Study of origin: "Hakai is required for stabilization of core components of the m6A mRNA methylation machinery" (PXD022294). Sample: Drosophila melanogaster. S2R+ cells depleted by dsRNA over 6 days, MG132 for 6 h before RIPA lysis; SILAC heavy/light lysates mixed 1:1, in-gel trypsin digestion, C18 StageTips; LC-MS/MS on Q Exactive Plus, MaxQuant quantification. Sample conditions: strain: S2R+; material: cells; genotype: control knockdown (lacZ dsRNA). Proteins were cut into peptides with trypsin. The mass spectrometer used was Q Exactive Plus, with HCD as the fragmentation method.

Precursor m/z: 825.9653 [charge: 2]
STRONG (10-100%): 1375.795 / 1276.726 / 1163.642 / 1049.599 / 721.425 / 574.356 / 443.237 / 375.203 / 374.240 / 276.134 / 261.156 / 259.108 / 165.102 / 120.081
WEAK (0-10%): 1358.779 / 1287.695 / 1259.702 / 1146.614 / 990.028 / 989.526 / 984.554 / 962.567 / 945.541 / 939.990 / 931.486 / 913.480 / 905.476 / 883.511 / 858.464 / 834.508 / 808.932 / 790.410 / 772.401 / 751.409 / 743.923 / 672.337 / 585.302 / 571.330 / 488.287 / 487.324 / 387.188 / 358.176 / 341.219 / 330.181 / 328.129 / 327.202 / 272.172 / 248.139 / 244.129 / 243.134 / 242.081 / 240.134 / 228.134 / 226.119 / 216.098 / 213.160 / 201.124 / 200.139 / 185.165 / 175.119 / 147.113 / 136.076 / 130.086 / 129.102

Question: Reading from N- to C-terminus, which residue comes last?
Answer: Lysine (K).

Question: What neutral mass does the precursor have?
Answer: Multiplying (m/z − 1.00728) by 2 gives a neutral mass of 1649.916 Da.

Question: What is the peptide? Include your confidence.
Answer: FQVLNSQIFSILNK
Confidence: 0.99

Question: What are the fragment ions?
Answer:
147.113 → y1
261.156 → y2
374.240 → y3
487.324 → y4
574.356 → y5
721.425 → y6
834.508 → y7
962.567 → y8
1049.599 → y9
1163.642 → y10
1276.726 → y11
1375.795 → y12
276.134 → b2
375.203 → b3
488.287 → b4
129.102 → y1-H2O
130.086 → y1-NH3
244.129 → y2-NH3
945.541 → y8-NH3
1358.779 → y12-NH3
743.923 → y13-NH3^2+
259.108 → b2-NH3
358.176 → b3-NH3
585.302 → b5-NH3
672.337 → b6-NH3
913.480 → b8-NH3
248.139 → a2
185.165 → int(VL-CO)
200.139 → int(QV-CO)
201.124 → int(SI)
213.160 → int(VL)
216.098 → int(SQ)
228.134 → int(QV)
327.202 → int(VLN)
341.219 → int(QVL)
120.081 → imm. F
Further peaks fit a co-eluting peptide: GSLEIVYVDYENIVNVVKPGNR/3 at m/z 826.44, with y1 175.119, b4 387.188, y4 443.237, y5 571.330, y8 883.511